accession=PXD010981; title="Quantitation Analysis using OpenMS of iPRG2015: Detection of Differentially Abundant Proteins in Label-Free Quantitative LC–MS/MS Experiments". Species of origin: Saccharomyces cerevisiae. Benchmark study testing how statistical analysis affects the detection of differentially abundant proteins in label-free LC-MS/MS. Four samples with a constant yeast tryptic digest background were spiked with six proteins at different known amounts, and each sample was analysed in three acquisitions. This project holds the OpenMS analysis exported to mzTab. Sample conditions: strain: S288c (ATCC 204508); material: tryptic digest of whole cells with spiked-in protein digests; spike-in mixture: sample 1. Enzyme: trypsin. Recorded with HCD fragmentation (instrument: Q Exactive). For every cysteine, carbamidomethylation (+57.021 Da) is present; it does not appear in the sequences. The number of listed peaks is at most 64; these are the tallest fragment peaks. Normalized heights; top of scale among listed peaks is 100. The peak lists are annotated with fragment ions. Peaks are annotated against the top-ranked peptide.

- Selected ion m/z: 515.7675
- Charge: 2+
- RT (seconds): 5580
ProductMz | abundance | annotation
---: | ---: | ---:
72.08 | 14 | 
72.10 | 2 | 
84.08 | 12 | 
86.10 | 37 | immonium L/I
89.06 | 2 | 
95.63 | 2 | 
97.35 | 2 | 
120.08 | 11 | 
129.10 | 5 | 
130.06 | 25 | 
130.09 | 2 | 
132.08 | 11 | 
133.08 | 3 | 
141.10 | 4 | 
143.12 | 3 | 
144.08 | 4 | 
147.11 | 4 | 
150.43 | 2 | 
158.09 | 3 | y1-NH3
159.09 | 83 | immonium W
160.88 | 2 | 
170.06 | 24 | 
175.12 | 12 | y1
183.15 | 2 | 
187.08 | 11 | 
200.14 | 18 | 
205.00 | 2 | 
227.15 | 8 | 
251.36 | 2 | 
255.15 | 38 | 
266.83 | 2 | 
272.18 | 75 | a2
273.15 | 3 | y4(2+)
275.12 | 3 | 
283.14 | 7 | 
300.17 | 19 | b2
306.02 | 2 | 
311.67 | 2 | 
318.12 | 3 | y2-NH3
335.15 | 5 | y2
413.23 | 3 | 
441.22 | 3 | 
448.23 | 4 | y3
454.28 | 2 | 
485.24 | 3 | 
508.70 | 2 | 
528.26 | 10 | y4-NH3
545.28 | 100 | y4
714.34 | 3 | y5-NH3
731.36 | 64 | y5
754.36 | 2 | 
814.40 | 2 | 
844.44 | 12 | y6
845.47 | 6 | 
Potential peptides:
* WLWPLCR (99%)
Mods: only the fixed ones; Precursor mass error: -1.4 ppm; Bonds covered: 6 of 6